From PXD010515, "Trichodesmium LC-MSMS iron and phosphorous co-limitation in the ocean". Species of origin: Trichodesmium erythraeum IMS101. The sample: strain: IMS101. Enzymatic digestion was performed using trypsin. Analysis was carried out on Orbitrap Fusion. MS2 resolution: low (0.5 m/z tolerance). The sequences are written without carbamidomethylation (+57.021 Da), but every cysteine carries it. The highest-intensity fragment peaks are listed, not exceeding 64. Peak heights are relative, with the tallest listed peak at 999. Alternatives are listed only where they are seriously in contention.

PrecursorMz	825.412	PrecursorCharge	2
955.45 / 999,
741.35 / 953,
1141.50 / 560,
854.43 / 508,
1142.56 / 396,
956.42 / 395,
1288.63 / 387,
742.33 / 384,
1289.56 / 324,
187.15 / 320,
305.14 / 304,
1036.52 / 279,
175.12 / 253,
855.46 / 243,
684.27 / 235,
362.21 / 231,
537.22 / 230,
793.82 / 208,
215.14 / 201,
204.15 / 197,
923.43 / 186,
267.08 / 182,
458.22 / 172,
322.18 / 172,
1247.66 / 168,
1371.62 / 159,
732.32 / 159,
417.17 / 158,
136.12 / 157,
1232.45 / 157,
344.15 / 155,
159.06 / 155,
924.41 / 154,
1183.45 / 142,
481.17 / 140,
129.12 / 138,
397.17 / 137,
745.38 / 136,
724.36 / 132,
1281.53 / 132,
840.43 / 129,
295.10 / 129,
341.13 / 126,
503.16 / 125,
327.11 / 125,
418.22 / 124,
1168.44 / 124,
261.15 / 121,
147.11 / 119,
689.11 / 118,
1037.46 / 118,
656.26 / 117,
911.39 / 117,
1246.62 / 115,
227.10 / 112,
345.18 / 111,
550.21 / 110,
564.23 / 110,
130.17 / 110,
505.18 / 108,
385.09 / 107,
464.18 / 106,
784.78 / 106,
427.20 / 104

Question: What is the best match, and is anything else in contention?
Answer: {"TLM(ox)FWTIGFSQFR": "99%"}

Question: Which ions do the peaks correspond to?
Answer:
- 175.12: y1
- 322.18: y2
- 537.22: y4
- 684.27: y5
- 741.35: y6
- 854.43: y7
- 955.45: y8
- 1141.50: y9
- 1288.63: y10
- 215.14: b2
- 362.21: b3
- 305.14: y2-NH3
- 724.36: y6-NH3
- 344.15: b3-H2O
- 187.15: a2
- 481.17: a4
- 159.06: imm(W)
- 742.33: y6 isotope
- 855.46: y7 isotope
- 956.42: y8 isotope
- 1142.56: y9 isotope
- 1289.56: y10 isotope

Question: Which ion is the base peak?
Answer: m/z: 955.45 | Ion: y8 | Description: the last 8 residues (TIGFSQFR), charge 1+

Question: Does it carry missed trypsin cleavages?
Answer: None present.